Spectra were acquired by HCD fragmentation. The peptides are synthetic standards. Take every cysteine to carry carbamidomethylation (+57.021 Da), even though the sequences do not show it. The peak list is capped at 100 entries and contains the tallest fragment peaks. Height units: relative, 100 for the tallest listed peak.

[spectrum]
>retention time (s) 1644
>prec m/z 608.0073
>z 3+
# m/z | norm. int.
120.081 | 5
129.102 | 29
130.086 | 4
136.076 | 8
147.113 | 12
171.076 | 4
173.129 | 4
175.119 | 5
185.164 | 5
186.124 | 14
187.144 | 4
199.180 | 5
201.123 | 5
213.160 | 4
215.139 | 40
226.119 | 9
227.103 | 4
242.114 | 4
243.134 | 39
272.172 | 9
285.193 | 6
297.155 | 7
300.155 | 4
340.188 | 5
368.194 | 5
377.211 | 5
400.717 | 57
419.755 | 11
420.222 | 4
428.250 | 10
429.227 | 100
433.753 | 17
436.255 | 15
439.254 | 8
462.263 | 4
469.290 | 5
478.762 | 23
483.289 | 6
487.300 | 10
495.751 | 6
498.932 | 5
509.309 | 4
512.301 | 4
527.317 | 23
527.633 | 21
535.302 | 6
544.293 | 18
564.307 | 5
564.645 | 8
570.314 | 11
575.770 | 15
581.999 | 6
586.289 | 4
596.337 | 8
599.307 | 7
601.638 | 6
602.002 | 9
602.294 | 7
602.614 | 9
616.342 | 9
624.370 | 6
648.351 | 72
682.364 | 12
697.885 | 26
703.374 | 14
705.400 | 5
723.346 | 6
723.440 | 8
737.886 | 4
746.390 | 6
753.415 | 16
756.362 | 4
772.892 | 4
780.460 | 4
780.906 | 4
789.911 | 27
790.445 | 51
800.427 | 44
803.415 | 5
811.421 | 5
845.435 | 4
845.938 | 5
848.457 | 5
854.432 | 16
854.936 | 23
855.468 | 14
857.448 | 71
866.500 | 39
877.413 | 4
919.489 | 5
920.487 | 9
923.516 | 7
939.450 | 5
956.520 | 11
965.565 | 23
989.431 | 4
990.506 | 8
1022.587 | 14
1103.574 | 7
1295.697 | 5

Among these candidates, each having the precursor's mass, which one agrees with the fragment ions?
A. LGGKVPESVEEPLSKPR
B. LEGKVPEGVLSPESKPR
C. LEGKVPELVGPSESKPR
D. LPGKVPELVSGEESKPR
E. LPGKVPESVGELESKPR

Candidate C.

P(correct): 99%
Interpreted peaks:
175.12	y1
272.17	y2
487.30	y4
616.34	y5
703.37	y6
800.43	y7
400.72	y7++
857.45	y8
429.23	y8++
956.52	y9
478.76	y9++
535.30	y10++
1295.70	y12
648.35	y12++
697.89	y13++
790.45	y15++
570.31	y16+++
243.13	b2
300.16	b3
428.25	b4
527.32	b5
624.37	b6
753.42	b7
377.21	b7++
866.50	b8
433.75	b8++
965.57	b9
483.29	b9++
1022.59	b10
469.29	y4-H2O
420.22	y8-H2O++
509.31	b5-H2O
215.14	a2
602.00	prec-H2O+++
185.16	int LV-CO
186.12	int GK
213.16	int LV
227.10	int PE
242.11	int GPS
285.19	int GKV
340.19	int PEL
439.25	int VPEL